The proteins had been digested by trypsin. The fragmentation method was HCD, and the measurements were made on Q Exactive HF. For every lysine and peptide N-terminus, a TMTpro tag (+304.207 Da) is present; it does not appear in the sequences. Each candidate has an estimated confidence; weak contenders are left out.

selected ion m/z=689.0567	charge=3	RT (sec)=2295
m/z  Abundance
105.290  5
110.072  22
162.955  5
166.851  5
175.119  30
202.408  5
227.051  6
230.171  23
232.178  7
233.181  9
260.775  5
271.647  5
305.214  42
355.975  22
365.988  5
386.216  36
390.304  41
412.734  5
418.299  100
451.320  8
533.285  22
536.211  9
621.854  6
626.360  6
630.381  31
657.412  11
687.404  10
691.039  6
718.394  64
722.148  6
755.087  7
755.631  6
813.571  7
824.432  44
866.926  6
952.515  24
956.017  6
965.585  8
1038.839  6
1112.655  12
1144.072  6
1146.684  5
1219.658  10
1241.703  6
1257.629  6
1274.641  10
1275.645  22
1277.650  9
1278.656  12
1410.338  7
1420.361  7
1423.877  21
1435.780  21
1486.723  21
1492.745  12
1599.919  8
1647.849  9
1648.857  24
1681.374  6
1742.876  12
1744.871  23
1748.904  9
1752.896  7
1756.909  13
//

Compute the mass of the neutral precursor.
With 1.00728 as the proton mass, (m/z − 1.00728) × 3 = 2064.148 Da.

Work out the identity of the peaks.
175.12: y1 +R; 386.22: y3 +PN; 533.29: y4 +F; 965.59: y5 +K; 1112.66: y6 +F; 1241.70: y7 +E; 1435.78: y9 +GH; 718.39: y9++; 1647.85: y11 +PD; 824.43: y11++; 418.30: b1 +L; 630.38: b3 +PD; 687.40: b4 +G; 412.73: b5++ +H; 390.30: a1; 536.21: PDGHE internal; 110.07: immonium H; 305.21: whole tag

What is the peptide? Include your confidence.
LPDGHEFKFPNR, probability 99%

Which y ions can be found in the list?
y1, y3, y4, y5, y6, y7, y9 and y11.